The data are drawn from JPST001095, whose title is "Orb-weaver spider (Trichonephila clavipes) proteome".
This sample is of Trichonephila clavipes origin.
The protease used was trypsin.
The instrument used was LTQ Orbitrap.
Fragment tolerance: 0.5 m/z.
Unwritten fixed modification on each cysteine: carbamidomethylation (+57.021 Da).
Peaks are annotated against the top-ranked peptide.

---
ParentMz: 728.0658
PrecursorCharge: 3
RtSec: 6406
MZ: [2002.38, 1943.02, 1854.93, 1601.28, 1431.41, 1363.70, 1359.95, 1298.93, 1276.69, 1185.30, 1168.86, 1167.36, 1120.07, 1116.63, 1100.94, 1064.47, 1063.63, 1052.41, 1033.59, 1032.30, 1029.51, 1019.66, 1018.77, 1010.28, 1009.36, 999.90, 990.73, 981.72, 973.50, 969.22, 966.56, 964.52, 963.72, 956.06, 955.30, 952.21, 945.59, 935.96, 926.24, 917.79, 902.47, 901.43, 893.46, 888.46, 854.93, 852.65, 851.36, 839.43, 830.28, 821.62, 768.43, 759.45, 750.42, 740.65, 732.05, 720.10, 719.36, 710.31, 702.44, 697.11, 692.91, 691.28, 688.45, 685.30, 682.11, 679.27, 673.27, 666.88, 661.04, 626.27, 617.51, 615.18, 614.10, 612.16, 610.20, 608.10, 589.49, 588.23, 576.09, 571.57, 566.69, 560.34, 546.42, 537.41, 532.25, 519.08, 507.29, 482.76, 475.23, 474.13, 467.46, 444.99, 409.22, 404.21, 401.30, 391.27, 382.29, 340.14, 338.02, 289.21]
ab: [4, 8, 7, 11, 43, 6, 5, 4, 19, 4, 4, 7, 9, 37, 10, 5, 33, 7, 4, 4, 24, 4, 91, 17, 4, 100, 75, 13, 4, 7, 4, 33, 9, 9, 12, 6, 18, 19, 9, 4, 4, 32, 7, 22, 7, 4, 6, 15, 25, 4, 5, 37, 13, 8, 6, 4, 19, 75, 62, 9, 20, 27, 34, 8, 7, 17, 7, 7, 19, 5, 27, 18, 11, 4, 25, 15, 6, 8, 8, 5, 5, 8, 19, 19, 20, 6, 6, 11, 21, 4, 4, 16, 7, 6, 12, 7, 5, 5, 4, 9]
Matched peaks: 474.13 [y4] | 588.23 [y5] | 702.44 [y6] | 401.30 [y7++] | 888.46 [y8] | 444.99 [y8++] | 945.59 [y9] | 1032.30 [y10] | 560.34 [y11++] | 935.96 [y18++] | 999.90 [y20++] | 851.36 [b9] | 482.76 [b10++] | 1063.63 [b11] | 532.25 [b11++] | 576.09 [b12++] | 691.28 [b15++] | 854.93 [b18++] | 969.22 [b20++] | 1018.77 [b21++] | 685.30 [y6-NH3] | 990.73 [y20-H2O++] | 1276.69 [b14-H2O] | 1363.70 [b15-H2O] | 732.05 [b16-H2O++] | 710.31 [a8] | 610.20 [b7 or y12++] | 1064.47 [b11 iso1]
Candidate: AIAGPTVQILVSSGSVNNNNVK (near certain, 99%)
Formula: C93H160N28O32 | Bond coverage: 14 of 21 | Protein: Aciniform spidroin 1A variant 1 (AcSp1A1, A0A8X6WHC4) | Observed mass: 2181.176 Da | Order not shown by the fragments: A1-I2, A3-G4, P5-I9